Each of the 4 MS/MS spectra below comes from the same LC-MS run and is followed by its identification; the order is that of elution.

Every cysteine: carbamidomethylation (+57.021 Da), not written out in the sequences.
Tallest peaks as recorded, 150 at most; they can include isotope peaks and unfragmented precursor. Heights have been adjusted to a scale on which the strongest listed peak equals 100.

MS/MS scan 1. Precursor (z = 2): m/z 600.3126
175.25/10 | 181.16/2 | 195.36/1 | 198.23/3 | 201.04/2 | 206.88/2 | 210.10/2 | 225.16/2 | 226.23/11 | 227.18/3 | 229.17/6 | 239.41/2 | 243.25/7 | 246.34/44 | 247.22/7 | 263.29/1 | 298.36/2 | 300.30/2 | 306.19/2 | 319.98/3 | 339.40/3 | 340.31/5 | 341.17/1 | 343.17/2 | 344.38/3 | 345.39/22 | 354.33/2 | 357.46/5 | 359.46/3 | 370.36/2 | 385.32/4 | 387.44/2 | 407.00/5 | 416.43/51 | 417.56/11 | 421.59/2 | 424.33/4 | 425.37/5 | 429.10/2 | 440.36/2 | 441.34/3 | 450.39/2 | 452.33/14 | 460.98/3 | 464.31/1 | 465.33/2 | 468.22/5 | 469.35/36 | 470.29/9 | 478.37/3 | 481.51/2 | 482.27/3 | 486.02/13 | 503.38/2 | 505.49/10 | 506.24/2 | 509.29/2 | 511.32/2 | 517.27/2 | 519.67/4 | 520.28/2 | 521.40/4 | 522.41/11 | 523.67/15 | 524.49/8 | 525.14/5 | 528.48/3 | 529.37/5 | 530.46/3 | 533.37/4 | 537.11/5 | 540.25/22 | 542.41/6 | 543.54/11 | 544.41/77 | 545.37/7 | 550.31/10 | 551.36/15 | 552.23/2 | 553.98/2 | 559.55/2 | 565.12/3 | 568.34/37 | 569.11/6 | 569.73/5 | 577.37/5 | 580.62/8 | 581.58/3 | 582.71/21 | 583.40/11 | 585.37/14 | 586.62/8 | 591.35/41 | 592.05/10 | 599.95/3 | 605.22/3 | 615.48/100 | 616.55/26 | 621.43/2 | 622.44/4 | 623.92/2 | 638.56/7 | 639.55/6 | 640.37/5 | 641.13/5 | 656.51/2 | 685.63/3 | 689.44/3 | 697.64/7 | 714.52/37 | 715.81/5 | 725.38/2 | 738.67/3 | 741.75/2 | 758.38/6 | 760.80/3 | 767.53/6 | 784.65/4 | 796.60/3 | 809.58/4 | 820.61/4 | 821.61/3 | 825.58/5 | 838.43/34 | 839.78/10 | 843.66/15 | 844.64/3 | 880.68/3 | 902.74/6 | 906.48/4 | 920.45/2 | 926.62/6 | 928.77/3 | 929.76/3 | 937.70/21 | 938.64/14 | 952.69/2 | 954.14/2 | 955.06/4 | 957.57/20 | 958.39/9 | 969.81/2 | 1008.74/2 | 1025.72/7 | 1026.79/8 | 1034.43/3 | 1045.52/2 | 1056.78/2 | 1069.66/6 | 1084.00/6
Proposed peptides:
1. QNNEVAQAVAR, very high
Annotation: 175.25: y1+ | 225.16: b2-H2O+ | 226.23: b2-NH3+ | 243.25: b2+ | 246.34: y2+ | 340.31: b3-NH3+ | 345.39: y3+ | 416.43: y4+ | 417.56: y4+ M+1 | 468.22: b4-H2O+ | 469.35: b4-NH3+ | 470.29: b4-NH3+ M+1 | 544.41: y5+ | 545.37: y5+ M+1 | 568.34: b5-NH3+ | 585.37: b5+ | 591.35: p-H2O++ | 615.48: y6+ | 616.55: y6+ M+1 | 714.52: y7+ | 767.53: b7-NH3+ | 825.58: y8-H2O+ | 838.43: b8-NH3+ | 843.66: y8+ | 844.64: y8+ M+1 | 957.57: y9+ | 958.39: y9+ M+1 | 1025.72: b10+

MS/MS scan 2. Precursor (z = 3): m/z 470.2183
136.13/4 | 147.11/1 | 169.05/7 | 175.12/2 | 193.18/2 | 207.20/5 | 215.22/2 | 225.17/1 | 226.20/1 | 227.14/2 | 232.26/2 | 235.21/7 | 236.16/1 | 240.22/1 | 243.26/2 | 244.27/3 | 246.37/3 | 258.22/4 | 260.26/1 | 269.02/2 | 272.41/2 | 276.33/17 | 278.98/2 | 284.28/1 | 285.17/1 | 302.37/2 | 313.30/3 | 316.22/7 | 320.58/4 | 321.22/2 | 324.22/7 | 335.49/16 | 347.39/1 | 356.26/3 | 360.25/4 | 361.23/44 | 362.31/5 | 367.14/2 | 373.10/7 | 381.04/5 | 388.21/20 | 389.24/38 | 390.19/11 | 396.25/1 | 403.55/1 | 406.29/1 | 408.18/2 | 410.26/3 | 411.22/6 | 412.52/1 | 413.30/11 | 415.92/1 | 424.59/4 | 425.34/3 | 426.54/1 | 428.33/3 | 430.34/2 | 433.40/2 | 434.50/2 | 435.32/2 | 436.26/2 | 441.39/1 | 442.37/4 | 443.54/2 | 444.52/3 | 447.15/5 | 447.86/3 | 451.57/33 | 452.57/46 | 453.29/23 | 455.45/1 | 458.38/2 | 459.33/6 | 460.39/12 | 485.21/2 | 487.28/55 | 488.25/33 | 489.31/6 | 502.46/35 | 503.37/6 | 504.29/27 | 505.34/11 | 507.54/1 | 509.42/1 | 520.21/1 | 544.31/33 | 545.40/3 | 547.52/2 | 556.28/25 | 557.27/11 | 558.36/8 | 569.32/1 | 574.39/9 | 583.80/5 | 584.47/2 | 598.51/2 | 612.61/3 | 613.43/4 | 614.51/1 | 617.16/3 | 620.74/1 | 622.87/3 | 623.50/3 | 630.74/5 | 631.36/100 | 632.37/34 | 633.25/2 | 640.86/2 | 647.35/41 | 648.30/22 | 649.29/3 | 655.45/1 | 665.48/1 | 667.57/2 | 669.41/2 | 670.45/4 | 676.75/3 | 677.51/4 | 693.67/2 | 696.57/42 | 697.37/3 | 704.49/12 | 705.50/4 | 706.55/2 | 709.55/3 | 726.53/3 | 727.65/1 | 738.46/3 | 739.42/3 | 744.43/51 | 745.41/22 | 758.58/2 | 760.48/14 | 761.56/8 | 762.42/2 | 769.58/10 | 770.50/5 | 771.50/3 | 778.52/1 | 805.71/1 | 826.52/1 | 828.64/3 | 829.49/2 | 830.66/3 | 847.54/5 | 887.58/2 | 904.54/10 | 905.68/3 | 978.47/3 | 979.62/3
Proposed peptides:
1. QGGYVCLSMHEK, very high
Annotation: 136.13: immonium Y | 276.33: y2+ | 335.49: y8+++ | 388.21: b4-H2O+ | 413.30: y3+ | 452.57: y7++ | 487.28: b5-H2O+ | 502.46: y8++ | 544.31: y4+ | 545.40: y4+ M+1 | 631.36: y5+ | 632.37: y5+ M+1 | 744.43: y6+ | 745.41: y6+ M+1 | 760.48: b7-H2O+ | 761.56: b7-H2O+ M+1 | 904.54: y7+ | 905.68: y7+ M+1

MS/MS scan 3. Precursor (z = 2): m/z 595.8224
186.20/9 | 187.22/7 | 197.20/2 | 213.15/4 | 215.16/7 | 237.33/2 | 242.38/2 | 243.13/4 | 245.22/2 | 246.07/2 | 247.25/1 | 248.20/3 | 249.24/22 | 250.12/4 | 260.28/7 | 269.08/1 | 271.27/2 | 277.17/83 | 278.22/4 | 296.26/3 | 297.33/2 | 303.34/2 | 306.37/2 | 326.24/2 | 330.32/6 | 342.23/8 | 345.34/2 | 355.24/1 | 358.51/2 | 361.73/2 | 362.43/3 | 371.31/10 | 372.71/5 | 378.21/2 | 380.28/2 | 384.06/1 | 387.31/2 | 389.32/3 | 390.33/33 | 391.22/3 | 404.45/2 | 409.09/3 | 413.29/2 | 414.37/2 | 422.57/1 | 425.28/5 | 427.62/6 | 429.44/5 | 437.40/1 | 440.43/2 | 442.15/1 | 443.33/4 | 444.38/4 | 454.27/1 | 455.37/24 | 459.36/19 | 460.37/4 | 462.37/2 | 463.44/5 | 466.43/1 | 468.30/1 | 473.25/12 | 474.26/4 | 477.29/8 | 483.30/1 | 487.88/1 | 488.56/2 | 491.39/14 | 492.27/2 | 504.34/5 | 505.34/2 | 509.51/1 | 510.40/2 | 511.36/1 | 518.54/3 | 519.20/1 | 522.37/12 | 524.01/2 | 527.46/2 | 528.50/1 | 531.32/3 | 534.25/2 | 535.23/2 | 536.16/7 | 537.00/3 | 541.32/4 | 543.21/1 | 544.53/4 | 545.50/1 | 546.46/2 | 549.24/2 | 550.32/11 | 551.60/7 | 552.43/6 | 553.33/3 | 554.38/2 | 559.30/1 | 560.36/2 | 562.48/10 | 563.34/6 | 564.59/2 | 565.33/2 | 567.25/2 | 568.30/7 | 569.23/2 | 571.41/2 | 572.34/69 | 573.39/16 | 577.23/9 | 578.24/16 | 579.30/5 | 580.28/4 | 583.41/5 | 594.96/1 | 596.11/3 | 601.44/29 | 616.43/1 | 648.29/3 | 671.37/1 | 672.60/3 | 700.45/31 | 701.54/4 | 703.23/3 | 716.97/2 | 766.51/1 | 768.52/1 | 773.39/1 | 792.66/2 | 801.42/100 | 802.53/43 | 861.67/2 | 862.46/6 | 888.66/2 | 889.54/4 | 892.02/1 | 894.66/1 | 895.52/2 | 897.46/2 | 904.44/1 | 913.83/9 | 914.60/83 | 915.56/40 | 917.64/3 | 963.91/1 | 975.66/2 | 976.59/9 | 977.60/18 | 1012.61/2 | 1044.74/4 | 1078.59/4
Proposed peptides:
1. FEITVPDELK, very high
Annotation: 249.24: a2+ | 260.28: y2+ | 277.17: b2+ | 371.31: y3-H2O+ | 389.32: y3+ | 390.33: b3+ | 391.22: b3+ M+1 | 463.44: a4+ | 473.25: b4-H2O+ | 474.26: b4-H2O+ M+1 | 491.39: b4+ | 492.27: b4+ M+1 | 504.34: y4+ | 522.37: y9++ | 572.34: b5-H2O+ | 573.39: b5-H2O+ M+1 | 583.41: y5-H2O+ | 601.44: y5+ | 700.45: y6+ | 701.54: y6+ M+1 | 801.42: y7+ | 914.60: y8+ | 915.56: y8+ M+1

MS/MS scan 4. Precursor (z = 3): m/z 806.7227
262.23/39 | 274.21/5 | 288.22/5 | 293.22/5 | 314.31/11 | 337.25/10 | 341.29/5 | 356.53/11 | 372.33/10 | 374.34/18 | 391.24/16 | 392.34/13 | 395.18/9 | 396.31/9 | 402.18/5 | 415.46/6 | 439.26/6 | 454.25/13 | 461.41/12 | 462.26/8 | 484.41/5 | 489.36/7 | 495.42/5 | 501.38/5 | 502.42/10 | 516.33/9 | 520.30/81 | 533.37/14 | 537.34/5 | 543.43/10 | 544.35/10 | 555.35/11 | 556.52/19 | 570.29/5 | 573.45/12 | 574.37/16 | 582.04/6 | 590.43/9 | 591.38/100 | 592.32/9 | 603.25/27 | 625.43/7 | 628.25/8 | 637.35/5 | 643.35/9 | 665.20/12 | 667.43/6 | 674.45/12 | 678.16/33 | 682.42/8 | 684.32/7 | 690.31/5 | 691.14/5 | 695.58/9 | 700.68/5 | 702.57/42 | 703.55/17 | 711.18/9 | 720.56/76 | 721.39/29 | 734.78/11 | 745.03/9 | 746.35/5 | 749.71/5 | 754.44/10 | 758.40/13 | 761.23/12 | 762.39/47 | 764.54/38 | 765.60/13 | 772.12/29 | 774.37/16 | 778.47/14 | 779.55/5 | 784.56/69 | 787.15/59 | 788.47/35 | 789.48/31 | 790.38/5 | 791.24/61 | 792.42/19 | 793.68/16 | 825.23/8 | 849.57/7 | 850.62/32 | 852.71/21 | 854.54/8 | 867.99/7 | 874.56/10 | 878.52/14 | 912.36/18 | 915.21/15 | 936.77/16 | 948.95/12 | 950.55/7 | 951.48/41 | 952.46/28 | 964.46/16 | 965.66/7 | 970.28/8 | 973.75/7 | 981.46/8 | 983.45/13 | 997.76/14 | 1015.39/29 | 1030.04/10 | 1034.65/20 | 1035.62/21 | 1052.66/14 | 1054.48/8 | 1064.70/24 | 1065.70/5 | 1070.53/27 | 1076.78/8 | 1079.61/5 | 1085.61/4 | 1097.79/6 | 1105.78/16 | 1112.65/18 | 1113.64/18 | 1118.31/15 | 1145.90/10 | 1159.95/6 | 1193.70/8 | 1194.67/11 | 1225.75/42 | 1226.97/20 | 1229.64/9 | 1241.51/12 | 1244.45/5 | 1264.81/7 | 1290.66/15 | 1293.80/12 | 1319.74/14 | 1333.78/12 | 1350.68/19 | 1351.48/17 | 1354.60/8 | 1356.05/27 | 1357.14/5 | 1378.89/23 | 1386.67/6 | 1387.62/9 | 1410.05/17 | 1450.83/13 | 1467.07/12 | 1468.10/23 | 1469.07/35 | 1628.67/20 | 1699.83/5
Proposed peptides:
1. TQLAEQLQAELELCAEAEESR, very high
Annotation: 262.23: y2+ | 391.24: y3+ | 396.31: b4-H2O+ or y7++ | 520.30: y4+ | 543.43: b5+ | 574.37: y5-NH3+ | 591.38: y5+ | 592.32: y5+ M+1 | 678.16: b12++ | 720.56: y6+ | 721.39: y6+ M+1 | 784.56: b7+ | 874.56: y15++ | 951.48: y8+ | 952.46: y8+ M+1 | 1064.70: y9+ | 1065.70: y9+ M+1 | 1112.65: b10+ | 1113.64: b20-H2O++ | 1193.70: y10+ | 1225.75: b11+

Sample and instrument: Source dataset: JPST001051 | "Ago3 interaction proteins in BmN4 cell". The sample was taken from Bombyx mori. The study looks for proteins that co-immunoprecipitate with the PIWI protein Ago3 in silkworm BmN4 cells, to find a Vasa-like helicase acting in piRNA ping-pong amplification. Lysates prepared with or without 1 mM EDTA were immunoprecipitated with anti-Ago3 antibody and the bound proteins were identified by mass spectrometry. Experimental condition: strain: BmN4; material: cell lysate; extract: anti-Ago3 immunoprecipitate. Enzymatic digestion was performed using trypsin. How were the spectra acquired? On LTQ Orbitrap Velos, using CID. Fragments were measured at unit resolution, so match them within 0.5 m/z.